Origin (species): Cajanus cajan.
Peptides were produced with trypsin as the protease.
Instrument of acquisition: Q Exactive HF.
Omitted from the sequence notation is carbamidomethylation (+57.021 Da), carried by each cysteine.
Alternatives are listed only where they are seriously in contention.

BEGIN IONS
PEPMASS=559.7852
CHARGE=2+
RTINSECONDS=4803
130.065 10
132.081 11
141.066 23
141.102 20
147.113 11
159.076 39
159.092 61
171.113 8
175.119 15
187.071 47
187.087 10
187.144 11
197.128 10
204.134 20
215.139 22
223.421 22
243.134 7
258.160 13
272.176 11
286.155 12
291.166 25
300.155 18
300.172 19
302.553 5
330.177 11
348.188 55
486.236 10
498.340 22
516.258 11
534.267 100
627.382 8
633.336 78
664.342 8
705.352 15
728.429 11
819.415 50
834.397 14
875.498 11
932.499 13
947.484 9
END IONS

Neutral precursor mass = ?
By the relation M = (m/z − 1.00728) × 2, M is 1117.556 Da.

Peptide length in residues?
Residue count: 10.

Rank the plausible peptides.
GELWVWGSGK, confident

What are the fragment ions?
147.113 → y1
159.076 → a2
159.092 → immonium W
187.071 → b2
204.134 → y2
215.139 → int. EL-CO
243.134 → int. EL
258.160 → int. WV-CO
272.176 → int. LW-CO
286.155 → int. WV
291.166 → y3
300.155 → b3
300.172 → int. LW
330.177 → y4-H2O
348.188 → y4
486.236 → b4
516.258 → y5-H2O
534.267 → y5
633.336 → y6
819.415 → y7
932.499 → y8

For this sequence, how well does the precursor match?
Calculation gives m/z 559.7851, hence an error of +0.2 ppm.